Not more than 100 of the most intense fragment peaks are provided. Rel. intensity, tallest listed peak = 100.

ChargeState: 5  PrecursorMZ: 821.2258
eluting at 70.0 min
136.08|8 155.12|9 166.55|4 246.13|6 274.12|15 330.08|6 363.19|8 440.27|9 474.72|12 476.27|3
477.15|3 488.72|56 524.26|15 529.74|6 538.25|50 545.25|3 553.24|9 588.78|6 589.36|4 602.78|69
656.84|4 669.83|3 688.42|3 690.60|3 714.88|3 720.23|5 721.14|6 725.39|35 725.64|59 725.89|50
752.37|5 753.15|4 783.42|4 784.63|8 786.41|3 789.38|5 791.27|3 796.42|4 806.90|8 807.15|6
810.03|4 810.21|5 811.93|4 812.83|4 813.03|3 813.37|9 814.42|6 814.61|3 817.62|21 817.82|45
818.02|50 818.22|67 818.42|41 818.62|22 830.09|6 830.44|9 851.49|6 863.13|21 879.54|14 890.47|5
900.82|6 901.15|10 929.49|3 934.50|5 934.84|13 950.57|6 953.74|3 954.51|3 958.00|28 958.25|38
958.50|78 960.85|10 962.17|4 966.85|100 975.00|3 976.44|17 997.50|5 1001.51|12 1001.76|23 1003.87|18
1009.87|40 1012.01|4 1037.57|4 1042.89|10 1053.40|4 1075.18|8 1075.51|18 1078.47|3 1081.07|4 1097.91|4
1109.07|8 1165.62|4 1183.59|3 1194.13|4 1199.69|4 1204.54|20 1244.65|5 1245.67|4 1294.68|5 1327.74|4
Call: (+43.01)-VMDRPGNYVEPTIVTGLGHDASIAHTETFAPILYVFK
Confidence in the match: 0.99
Theoretical neutral mass: 4101.0670 Da; Cleavages seen: 18 of 36; Residues whose order the peaks leave open: V1-M2, D3-R4, P5-N7, G18-D20, A21-A24, H25-T26, E27-F29, P31-K37
Assigned peaks:
* 136.08 = imm. Y
* 246.13 = a(2)
* 274.12 = b(2)
* 440.27 = y(7)++
* 488.72 = b(8)++
* 529.74 = b(9)-NH3++
* 538.25 = b(9)++
* 545.25 = b(4)
* 602.78 = b(10)++
* 783.42 = y(13)++
* 796.42 = y(22)+++
* 813.37 = b(7)
* 817.62 = precursor-H2O^5
* 817.82 = precursor-NH3^5
* 818.02 = precursor-NH3^5 isotope
* 818.22 = precursor-NH3^5 2nd isotope
* 818.42 = precursor-NH3^5 3rd isotope
* 830.09 = y(23)+++
* 863.13 = y(24)+++
* 879.54 = y(7)
* 900.82 = y(25)+++
* 901.15 = y(25)+++ isotope
* 934.50 = y(26)+++
* 934.84 = y(26)+++ isotope
* 950.57 = y(8)
* 954.51 = y(17)++
* 966.85 = y(27)+++
* 976.44 = b(8)
* 1009.87 = y(28)+++
* 1042.89 = y(29)+++
* 1075.18 = b(30)+++
* 1075.51 = b(9)
* 1109.07 = y(20)++
* 1165.62 = y(21)++
* 1194.13 = y(22)++
* 1204.54 = b(10)
* 1244.65 = y(23)++
* 1327.74 = y(11)

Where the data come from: This sample is of Homo sapiens origin. The sample: clinical group: histologically normal; time: adult; material: heart; extract: SDS-PAGE gel protein fractionation; method: gel fractionation, LTQ Orbitrap Velos; fraction: 09. The proteins had been digested by trypsin. Fragmentation | HCD.